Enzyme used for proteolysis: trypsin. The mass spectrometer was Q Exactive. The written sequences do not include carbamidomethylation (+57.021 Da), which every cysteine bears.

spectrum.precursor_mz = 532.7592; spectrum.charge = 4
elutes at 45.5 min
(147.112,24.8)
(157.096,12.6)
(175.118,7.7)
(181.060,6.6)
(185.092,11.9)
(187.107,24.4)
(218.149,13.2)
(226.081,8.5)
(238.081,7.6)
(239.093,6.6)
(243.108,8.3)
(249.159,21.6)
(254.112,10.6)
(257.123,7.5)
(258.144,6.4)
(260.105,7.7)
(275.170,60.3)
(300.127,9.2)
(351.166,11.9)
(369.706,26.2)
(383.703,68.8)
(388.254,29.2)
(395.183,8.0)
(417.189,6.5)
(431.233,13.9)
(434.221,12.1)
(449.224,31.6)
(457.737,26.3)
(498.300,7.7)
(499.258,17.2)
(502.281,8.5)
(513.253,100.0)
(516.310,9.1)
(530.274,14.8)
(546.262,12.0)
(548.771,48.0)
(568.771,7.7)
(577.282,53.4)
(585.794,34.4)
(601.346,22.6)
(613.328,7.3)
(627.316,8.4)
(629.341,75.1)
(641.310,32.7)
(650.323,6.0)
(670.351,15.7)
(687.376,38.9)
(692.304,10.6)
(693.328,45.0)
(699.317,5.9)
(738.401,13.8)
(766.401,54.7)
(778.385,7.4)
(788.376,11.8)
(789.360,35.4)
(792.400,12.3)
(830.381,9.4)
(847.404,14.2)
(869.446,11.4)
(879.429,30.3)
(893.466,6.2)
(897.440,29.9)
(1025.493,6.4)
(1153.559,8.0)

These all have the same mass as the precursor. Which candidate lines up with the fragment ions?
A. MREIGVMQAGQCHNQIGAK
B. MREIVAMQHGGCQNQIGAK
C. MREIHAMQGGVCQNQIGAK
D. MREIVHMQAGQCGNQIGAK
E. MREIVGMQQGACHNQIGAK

D, sequence MREIVHMQAGQCGNQIGAK. Series b and y, matched ions: 7 for A, 11 for B, 7 for C, 20 for D and 8 for E.

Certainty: secure, 99%
Interpreted peaks:
mz,ion
147.112,y1
218.149,y2
243.108,internal NQ
257.123,internal QAG
258.144,y3-NH3
260.105,internal MQ
275.170,y3
300.127,internal GNQ
383.703,b6(2+)
388.254,y4
417.189,b3
449.224,b7(2+)
498.300,internal REIV
502.281,a4
513.253,b8(2+)
516.310,y5
530.274,b4
548.771,b9(2+)
568.771,b10-NH3(2+)
577.282,b10(2+)
601.346,a5
613.328,y6-NH3
629.341,b5
641.310,b11(2+)
670.351,y7-NH3
687.376,y7
738.401,a6
766.401,b6
830.381,y8-NH3
847.404,y8
869.446,a7
879.429,b7-H2O
897.440,b7
1025.493,b8
1153.559,b10